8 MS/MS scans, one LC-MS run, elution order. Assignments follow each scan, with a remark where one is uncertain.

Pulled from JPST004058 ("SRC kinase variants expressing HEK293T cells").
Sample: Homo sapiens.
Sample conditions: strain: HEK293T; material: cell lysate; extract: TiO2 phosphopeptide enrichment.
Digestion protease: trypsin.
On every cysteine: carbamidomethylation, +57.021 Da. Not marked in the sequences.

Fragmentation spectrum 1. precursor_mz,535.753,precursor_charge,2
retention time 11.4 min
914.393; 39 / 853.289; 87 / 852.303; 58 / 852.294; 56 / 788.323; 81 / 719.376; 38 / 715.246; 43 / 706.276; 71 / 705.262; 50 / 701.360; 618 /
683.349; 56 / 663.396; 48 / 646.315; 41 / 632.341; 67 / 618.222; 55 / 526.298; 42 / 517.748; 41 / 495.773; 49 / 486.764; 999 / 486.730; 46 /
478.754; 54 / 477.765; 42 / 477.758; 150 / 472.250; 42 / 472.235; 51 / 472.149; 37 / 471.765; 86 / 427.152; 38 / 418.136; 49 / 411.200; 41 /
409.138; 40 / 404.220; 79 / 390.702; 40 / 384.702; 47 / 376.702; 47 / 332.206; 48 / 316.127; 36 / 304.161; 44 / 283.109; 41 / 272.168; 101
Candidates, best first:
  RSTSLSS[+79.9663]PR (85%)
  something unlisted (15%)
Mods: phosphorylation on S7 | Elemental formula: C39H72N15O18P | Intensity explained: 49% | Cleavages seen: 3 of 8 | Order taken from the database: S2-S6, P8-R9
What each peak is:
y2	272.168
y8	914.393
b6	632.341
b7-H3PO4	701.360
precursor-H3PO4^2+	486.764

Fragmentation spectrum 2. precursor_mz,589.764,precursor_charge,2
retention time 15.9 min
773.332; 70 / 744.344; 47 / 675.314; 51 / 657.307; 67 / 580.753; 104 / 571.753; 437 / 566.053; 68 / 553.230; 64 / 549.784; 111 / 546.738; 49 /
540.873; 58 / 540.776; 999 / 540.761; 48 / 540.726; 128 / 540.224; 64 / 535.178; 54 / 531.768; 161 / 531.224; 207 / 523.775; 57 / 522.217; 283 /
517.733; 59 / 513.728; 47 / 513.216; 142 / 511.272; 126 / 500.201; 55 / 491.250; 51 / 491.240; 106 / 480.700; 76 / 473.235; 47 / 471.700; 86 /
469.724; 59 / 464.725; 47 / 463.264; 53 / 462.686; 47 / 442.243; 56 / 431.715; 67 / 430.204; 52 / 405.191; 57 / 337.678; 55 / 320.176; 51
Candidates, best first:
  RRES[+79.9663]YSTTV (45%)
  RRESYS[+79.9663]TTV (35%)
  RRESYST[+79.9663]TV (10%)
  RRESY[+79.9663]STTV (5%)
These differ only in where the modification sits.
What each peak is under the best match:
y3	320.176
b3	442.243
b7^2+	480.700
b8^2+	531.224
b4-H3PO4	511.272
b5-H3PO4^2+	337.678
b7-H3PO4^2+	431.715
b7-H2O^2+	471.700
b8-H2O^2+	522.217
precursor-H3PO4^2+	540.776
precursor-H2O^2+	580.753

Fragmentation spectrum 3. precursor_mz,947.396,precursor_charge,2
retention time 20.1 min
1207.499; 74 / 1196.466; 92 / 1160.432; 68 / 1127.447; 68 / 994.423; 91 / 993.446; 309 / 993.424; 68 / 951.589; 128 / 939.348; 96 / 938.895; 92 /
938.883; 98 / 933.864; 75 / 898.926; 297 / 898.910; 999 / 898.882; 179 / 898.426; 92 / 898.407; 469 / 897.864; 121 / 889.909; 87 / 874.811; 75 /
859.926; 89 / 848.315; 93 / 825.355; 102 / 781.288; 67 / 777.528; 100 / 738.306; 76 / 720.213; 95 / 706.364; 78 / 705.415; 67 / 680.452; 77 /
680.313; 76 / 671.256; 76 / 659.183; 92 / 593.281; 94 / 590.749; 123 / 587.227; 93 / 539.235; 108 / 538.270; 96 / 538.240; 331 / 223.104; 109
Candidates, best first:
  S[+79.9663]RLTPVS[+79.9663]PESSSTEEK (65%)
  SRLT[+79.9663]PVS[+79.9663]PESSSTEEK (25%)
These differ only in where the modification sits.
What each peak is under the best match:
y5	593.281
y6	680.313
y9	993.446
y10	1160.432
b4	538.240
b9	1127.447
b10-H2O	1196.466
b15-H3PO4^2+	825.355
precursor-H3PO4^2+	898.407
precursor-NH3^2+	938.883
precursor-H3PO4^2+ 13C	898.910

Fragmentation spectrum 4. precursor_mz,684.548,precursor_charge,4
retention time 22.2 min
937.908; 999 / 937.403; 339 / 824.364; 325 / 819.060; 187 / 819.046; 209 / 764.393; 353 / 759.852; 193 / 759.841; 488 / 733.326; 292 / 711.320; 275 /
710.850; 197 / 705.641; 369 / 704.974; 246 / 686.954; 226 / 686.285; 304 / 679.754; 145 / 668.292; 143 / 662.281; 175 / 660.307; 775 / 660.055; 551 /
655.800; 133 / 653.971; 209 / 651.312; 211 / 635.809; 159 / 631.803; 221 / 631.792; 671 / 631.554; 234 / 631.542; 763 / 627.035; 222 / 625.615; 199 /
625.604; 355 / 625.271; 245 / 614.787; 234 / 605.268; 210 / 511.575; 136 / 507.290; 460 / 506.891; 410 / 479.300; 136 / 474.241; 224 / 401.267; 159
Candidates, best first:
  GGS[+79.9663]PIIQEPEEPSEHREESS[+79.9663]PRK (50%)
  GGS[+79.9663]PIIQEPEEPSEHREES[+79.9663]SPRK (25%)
  GGS[+79.9663]PIIQEPEEPS[+79.9663]EHREESSPRK (10%)
These differ only in where the modification sits.
What each peak is under the best match:
y11^2+	711.320
y12^2+	759.841
y12^3+	506.891
y13^2+	824.364
y15^2+	937.403
y15^3+	625.271
y16^3+	668.292
b6	605.268
b7	733.326
y12-H3PO4^2+	710.850
b6-H3PO4	507.290
b8-H3PO4	764.393
precursor-H3PO4^4+	660.055
y15^3+ 13C	625.604
precursor-H3PO4^4+ 13C	660.307

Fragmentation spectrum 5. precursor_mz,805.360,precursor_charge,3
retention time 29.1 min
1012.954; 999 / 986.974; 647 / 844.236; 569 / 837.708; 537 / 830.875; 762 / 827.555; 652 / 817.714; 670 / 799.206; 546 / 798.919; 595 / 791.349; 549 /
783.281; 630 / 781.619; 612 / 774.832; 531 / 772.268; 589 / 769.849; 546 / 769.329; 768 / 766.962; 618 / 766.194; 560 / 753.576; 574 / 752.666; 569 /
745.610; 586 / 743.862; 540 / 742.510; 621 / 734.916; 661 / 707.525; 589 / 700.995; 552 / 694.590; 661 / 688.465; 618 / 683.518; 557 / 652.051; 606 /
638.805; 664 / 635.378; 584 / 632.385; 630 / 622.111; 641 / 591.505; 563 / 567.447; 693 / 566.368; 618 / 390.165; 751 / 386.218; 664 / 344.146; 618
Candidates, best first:
  TGSGSPFAGNS[+79.9663]PAREGEQDAASLK (45%)
  TGSGSPFAGNSPAREGEQDAAS[+79.9663]LK (15%)
  something unlisted (40%)
These differ only in where the modification sits.
What each peak is under the best match:
y14^2+	769.849
y19^2+	1012.954
y22^3+	752.666
b5	390.165

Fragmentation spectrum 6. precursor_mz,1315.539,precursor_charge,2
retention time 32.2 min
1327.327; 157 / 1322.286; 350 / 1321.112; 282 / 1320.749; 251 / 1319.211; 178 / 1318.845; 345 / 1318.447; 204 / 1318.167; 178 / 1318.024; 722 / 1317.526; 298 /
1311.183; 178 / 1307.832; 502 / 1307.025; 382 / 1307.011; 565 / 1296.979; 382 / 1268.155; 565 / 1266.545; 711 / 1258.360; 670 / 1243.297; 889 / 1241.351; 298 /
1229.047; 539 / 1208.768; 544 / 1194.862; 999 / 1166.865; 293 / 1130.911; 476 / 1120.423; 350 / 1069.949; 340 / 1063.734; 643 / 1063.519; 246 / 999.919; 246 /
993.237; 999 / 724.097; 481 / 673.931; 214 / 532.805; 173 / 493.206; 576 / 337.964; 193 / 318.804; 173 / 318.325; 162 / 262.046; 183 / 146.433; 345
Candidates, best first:
  S[+79.9663]Y[+79.9663]QNSPSSDDGIRPLPEYSTEK (10%)
  S[+79.9663]YQNSPSS[+79.9663]DDGIRPLPEYSTEK (10%)
  S[+79.9663]YQNS[+79.9663]PSSDDGIRPLPEYSTEK (5%)
  S[+79.9663]YQNSPSSDDGIRPLPEY[+79.9663]STEK (5%)
  something unlisted (70%)
These differ only in where the modification sits.
What each peak is under the best match:
y9	1063.519
b10	1241.351
precursor-H3PO4^2+	1266.545
precursor-NH3^2+	1307.025

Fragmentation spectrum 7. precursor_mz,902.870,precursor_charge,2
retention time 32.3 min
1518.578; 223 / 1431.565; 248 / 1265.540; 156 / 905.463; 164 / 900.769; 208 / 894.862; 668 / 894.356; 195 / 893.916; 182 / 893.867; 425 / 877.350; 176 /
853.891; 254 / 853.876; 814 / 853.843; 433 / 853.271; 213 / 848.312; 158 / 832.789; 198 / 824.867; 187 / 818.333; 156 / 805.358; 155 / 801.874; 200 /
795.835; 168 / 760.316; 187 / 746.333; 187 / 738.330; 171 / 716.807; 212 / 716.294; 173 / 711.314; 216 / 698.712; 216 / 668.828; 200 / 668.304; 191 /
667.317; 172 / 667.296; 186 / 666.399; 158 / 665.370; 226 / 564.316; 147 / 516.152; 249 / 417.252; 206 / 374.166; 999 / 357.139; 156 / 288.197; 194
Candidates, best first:
  SQASPS[+79.9663]EDEETFELR (85%)
  something unlisted (15%)
Mods: phosphorylation on S6 | Elemental formula: C71H110N19O34P | Intensity explained: 42% | Cleavages seen: 5 of 14 | Order taken from the database: S1-A3, P5-E10, E13-R15
What each peak is:
y3	417.252
y4	564.316
y5	665.370
y11	1431.565
y11^2+	716.294
y12	1518.578
b4	374.166
y11-H3PO4^2+	667.296
y13-H3PO4^2+	746.333
b4-NH3	357.139
precursor-H3PO4^2+	853.876
precursor-H2O^2+	893.867
precursor-NH3^2+	894.356

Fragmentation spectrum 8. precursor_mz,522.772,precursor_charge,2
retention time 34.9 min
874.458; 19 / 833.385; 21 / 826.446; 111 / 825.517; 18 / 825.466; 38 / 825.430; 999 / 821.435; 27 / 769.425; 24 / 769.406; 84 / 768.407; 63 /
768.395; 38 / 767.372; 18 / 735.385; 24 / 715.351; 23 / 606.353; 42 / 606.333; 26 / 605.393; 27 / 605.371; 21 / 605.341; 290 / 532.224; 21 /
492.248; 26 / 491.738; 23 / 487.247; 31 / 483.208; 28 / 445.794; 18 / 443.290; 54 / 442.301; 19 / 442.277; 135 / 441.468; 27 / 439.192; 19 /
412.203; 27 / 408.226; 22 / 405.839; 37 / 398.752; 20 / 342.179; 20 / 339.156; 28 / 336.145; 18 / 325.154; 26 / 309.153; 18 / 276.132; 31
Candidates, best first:
  AFGYYGPLR via the M+1 peak (75%)
  something unlisted (25%)
What each peak is:
y4	442.277
y5	605.341
y6	768.407
y7	825.430
b3	276.132
b4	439.192
y6 13C	769.406